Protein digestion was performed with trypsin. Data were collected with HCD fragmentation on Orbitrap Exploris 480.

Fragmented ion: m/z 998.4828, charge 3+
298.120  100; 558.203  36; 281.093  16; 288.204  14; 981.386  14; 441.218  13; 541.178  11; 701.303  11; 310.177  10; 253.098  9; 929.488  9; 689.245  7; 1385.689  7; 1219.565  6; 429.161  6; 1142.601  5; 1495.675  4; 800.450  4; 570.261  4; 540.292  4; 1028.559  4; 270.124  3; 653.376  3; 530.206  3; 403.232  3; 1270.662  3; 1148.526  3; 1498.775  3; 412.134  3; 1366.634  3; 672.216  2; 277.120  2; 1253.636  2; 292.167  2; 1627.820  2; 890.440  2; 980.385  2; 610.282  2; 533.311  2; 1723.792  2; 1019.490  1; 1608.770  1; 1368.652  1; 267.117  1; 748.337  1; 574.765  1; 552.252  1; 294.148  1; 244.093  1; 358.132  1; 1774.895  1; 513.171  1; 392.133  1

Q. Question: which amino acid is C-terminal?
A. Residue: arginine (R).

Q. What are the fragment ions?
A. 288.204 -> y2, 403.232 -> y3, 540.292 -> y4, 653.376 -> y5, 800.450 -> y6, 929.488 -> y7, 1028.559 -> y8, 1142.601 -> y9, 1270.662 -> y10, 1385.689 -> y11, 1498.775 -> y12, 1627.820 -> y13, 1774.895 -> y14, 292.167 -> b2, 533.311 -> b5, 890.440 -> b9, 1019.490 -> b10, 1148.526 -> b11, 574.765 -> b11²⁺, 1219.565 -> b12, 610.282 -> b12²⁺, 1366.634 -> b13, 1495.675 -> b14, 748.337 -> b14²⁺, 1608.770 -> b15, 1723.792 -> b16, 1253.636 -> y10-NH3, 1368.652 -> y11-NH3

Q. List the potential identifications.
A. KYGLAGANDEEAFEIDQNVEFLHDIR
P(correct): 99%

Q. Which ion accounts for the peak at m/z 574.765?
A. At m/z 574.765 the ion is b11²⁺, which denotes the first 11 residues (KYGLAGANDEE), charge 2+.

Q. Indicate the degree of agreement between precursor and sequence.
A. Calculated m/z: 998.4807; error: +2.1 ppm.

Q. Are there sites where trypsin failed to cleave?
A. Count: 1. Location: after K1.

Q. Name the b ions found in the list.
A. b2, b5, b9, b10, b11, b12, b13, b14, b15 and b16.